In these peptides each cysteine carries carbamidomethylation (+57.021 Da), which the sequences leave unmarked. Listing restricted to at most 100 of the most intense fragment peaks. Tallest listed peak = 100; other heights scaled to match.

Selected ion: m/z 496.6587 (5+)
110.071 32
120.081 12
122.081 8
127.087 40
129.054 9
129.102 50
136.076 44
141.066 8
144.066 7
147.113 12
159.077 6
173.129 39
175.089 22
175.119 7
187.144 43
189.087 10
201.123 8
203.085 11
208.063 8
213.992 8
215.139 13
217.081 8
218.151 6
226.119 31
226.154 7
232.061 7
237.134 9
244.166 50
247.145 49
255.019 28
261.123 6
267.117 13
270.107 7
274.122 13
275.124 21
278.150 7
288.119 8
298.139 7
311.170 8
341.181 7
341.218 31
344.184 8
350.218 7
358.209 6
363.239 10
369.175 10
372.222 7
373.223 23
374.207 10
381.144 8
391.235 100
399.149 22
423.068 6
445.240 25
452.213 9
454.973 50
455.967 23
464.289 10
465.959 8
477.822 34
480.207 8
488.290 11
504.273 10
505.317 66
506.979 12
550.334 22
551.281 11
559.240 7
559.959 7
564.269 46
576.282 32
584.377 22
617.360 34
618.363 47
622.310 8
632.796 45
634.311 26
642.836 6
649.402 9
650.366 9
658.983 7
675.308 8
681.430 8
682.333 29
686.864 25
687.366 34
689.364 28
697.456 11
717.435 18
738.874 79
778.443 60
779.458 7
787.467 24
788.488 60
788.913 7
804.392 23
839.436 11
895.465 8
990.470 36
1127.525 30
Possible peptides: {"KVYPQADTVIVHHWDIMSNPK with an M+1 precursor": 0.90}
Modifications: none | Chemical formula: C113H172N30O31S | Observed mass: 2478.257 Da (M+1 peak) | Order taken from the database: K1-Y3, Q5-V9
Peak identities:
- 391.235: b3
- 738.874: y12(2+)
- 129.102: y1-H2O
- 244.166: y2
- 564.269: y9(2+)
- 632.796: y10(2+)
- 136.076: imm(Y)
- 990.470: y8
- 110.071: imm(H)
- 576.282: y5
- 1127.525: y9
- 682.333: y11(2+)
- 689.364: y6
- 445.240: y4
- 373.223: b3-H2O
- 804.392: y7
- 147.113: y1
- 488.290: b4
- 363.239: a3
- 374.207: b3-NH3
- 288.119: int ADT
- 341.181: y3-NH3
- 226.154: y2-H2O
- 350.218: int IVH
- 270.107: int ADT-H2O
- 358.209: y3

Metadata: Sample species: Homo sapiens. Peptides were fragmented with HCD.